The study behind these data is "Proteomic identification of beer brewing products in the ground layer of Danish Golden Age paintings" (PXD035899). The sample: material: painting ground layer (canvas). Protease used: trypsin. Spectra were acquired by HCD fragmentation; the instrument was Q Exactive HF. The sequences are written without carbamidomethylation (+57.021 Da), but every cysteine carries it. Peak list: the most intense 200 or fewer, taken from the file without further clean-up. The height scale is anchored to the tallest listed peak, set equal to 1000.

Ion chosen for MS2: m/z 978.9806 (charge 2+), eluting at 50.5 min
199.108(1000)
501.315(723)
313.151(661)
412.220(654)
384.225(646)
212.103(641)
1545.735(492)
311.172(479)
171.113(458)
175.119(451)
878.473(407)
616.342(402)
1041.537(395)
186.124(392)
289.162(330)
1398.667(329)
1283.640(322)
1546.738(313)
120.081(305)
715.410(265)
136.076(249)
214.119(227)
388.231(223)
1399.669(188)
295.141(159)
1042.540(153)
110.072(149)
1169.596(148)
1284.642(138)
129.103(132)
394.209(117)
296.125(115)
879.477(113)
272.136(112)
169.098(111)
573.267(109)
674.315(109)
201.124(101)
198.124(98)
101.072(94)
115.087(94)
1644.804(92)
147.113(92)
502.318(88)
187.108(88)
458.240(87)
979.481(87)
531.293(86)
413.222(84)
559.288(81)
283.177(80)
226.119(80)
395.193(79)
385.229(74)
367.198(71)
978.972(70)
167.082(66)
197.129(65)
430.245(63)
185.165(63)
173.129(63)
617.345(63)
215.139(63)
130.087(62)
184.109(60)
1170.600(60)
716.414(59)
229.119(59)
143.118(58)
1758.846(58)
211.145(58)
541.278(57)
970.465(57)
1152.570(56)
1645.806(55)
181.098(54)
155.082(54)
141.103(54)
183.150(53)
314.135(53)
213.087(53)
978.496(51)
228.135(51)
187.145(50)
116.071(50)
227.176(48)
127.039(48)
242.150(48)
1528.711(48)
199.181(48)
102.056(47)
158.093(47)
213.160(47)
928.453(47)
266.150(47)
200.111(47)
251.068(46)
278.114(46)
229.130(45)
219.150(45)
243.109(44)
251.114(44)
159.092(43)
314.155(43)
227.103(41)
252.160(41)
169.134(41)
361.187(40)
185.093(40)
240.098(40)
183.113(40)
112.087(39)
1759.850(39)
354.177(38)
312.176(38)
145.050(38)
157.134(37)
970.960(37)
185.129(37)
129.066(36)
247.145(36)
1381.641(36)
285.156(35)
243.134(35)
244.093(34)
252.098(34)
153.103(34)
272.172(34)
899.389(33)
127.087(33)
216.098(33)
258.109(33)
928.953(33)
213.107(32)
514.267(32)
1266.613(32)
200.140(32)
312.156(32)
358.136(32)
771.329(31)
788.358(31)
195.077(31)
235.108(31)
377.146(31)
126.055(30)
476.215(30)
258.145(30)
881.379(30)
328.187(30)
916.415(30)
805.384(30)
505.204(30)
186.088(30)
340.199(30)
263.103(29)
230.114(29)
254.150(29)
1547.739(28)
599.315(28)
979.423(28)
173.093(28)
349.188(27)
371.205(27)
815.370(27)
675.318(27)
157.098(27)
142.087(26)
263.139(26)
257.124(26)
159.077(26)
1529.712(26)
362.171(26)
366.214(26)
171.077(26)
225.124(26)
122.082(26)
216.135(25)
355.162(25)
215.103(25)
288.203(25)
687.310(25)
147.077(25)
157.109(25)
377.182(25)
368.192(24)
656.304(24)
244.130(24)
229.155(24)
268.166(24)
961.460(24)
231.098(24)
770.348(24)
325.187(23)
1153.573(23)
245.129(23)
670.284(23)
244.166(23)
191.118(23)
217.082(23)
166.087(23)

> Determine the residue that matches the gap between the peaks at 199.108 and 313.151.
The observed gap, 114.043, agrees with the residue mass of asparagine (N), 114.043.

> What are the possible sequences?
{"TPNVFDNQYYVDLVNR": "99%"}

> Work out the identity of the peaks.
101.072 [imm(Q)], 112.087 [imm(R-NH3)], 120.081 [imm(F)], 136.076 [imm(Y)], 157.109 [y1-H2O], 158.093 [y1-NH3], 171.113 [a2], 175.119 [y1], 181.098 [b2-H2O], 184.109 [int(PN-CO)], 185.165 [int(LV-CO)], 186.124 [int(NV-CO)], 187.108 [int(VD-CO)], 199.108 [b2], 200.111 [b2 M+1], 201.124 [int(DL-CO)], 212.103 [int(PN)], 213.107 [int(PN) M+1], 213.160 [int(LV)], 214.119 [int(NV)], 215.103 [int(VD)], 219.150 [int(VF-CO)], 229.119 [int(DL)], 235.108 [int(FD-CO)], 243.109 [int(NQ)], 247.145 [int(VF)], 263.103 [int(FD)], 263.139 [int(YV)], 272.136 [y2-NH3], 285.156 [a3], 289.162 [y2], 295.141 [b3-H2O], 296.125 [b3-NH3], 311.172 [int(PNV)], 312.176 [int(PNV) M+1], 313.151 [b3], 314.155 [b3 M+1], 328.187 [int(VDL)], 358.136 [int(DNQ)], 361.187 [int(NVF)], 362.171 [int(VFD)], 371.205 [y3-NH3], 377.146 [int(FDN)], 384.225 [a4], 385.229 [a4 M+1], 388.231 [y3], 394.209 [b4-H2O], 395.193 [b4-NH3], 412.220 [b4], 413.222 [b4 M+1], 458.240 [int(PNVF)], 476.215 [int(NVFD)], 501.315 [y4], 502.318 [y4 M+1], 505.204 [int(FDNQ)], 531.293 [a5], 541.278 [b5-H2O], 559.288 [b5], 573.267 [int(PNVFD)], 599.315 [y5-NH3], 616.342 [y5], 617.345 [y5 M+1], 656.304 [b6-H2O], 674.315 [b6], 675.318 [b6 M+1], 687.310 [int(PNVFDN)], 715.410 [y6], 716.414 [y6 M+1], 770.348 [b7-H2O], 771.329 [b7-NH3], 788.358 [b7], 878.473 [y7], 879.477 [y7 M+1], 899.389 [b8-NH3], 916.415 [b8], 928.453 [y15++], 928.953 [y15++ M+1], 970.465 [precursor-NH3++], 970.960 [precursor-NH3++ M+1], 978.972 [precursor++], 979.481 [precursor++ M+1], 1041.537 [y8], 1042.540 [y8 M+1], 1152.570 [y9-NH3], 1153.573 [y9-NH3 M+1], 1169.596 [y9], 1170.600 [y9 M+1], 1266.613 [y10-NH3], 1283.640 [y10], 1284.642 [y10 M+1], 1381.641 [y11-NH3], 1398.667 [y11], 1399.669 [y11 M+1], 1528.711 [y12-NH3], 1529.712 [y12-NH3 M+1], 1545.735 [y12], 1546.738 [y12 M+1], 1547.739 [y12 M+2], 1644.804 [y13], 1645.806 [y13 M+1], 1758.846 [y14], 1759.850 [y14 M+1]